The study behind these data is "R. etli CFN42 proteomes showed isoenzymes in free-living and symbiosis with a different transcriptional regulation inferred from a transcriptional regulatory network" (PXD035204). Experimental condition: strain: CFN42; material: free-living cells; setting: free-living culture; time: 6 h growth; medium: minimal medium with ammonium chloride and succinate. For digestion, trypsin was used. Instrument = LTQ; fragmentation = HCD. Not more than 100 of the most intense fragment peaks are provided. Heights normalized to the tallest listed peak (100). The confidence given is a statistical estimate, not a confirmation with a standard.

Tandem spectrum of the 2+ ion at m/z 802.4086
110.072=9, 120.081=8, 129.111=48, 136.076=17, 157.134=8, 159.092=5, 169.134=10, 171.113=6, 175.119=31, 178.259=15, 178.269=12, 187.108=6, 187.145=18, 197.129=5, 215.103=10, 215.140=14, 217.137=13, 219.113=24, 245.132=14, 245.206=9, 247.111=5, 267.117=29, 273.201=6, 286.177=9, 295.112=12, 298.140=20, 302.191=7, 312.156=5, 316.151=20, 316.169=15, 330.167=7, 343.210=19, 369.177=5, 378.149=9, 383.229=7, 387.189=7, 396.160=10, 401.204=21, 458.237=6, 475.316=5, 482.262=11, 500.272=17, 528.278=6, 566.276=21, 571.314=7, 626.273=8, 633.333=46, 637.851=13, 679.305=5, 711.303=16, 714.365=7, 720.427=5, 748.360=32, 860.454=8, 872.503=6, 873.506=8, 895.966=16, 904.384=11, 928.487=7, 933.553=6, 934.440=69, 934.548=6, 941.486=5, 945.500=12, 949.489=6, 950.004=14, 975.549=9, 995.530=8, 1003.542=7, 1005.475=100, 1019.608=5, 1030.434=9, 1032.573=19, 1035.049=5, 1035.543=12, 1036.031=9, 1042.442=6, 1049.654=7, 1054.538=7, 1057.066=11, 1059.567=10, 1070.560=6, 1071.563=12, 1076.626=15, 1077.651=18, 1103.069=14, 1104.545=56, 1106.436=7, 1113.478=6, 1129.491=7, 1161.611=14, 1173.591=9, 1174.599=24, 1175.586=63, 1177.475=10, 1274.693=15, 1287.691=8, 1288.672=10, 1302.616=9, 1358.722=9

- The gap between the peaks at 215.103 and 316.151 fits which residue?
  They sit 101.048 apart, and that matches threonine (T) (residue mass 101.048).

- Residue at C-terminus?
  Arginine, symbol R.

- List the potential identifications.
  VDTIAVAWDGSATAAR (prob. 99%)

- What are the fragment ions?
  159.092 = imm W; 175.119 = y1; 187.108 = a2; 215.103 = b2; 286.177 = TIA internal; 298.140 = b3-H2O; 312.156 = DTI-H2O internal; 316.151 = b3; 330.167 = DTI internal; 401.204 = DTIA internal; 482.262 = b5-H2O; 500.272 = b5; 633.333 = y7; 748.360 = y8; 934.440 = y9; 1005.475 = y10; 1104.545 = y11; 1175.586 = y12; 1288.672 = y13